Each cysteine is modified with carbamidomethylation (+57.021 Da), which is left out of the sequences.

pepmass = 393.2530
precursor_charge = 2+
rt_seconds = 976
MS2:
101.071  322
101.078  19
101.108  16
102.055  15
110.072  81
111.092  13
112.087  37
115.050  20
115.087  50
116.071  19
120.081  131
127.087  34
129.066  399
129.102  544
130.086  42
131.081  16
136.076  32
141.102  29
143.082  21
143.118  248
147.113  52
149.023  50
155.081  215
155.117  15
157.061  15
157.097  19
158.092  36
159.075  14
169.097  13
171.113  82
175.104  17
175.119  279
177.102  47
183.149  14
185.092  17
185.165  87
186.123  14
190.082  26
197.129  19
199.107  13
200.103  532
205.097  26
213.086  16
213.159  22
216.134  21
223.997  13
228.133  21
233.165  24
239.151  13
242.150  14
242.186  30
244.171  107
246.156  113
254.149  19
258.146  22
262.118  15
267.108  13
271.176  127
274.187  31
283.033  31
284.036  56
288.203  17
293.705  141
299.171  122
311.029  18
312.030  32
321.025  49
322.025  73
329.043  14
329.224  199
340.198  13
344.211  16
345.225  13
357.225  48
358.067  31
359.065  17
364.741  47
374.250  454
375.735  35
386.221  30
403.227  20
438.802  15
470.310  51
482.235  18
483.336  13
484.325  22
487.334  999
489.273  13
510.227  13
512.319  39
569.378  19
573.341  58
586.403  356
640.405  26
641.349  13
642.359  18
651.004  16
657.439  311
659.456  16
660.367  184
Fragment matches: 175.119 y1, 246.156 y2, 374.250 y3, 487.334 y4, 244.171 y4^2, 586.403 y5, 293.705 y5^2, 657.439 y6, 329.224 y6^2, 364.741 y7^2, 129.066 b2, 200.103 b3, 299.171 b4, 158.092 y1-17, 357.225 y3-17, 470.310 y4-17, 569.378 y5-17, 101.071 a2, 271.176 a4, 115.087 int AA-28, 143.082 int AA, 143.118 int AV-28, 171.113 int AV, 185.165 int VI-28, 213.159 int VI, 242.150 int AAV, 242.186 int IK, 101.108 imm K, 112.087 imm R-17
Peptide: GAAVIKAR
Probability: 99%
Calculated monoisotopic mass: 784.4919 Da
Mass error: -0.6 ppm
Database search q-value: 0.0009
Protein: Malate dehydrogenase, cytoplasmic (MDH1, P40925)
Position in protein: 231-238
Protein's organism: Homo sapiens

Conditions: Sample organism: Homo sapiens. Cleaved with trypsin. Fragmentation was carried out by HCD, with Orbitrap Exploris 240 as the instrument.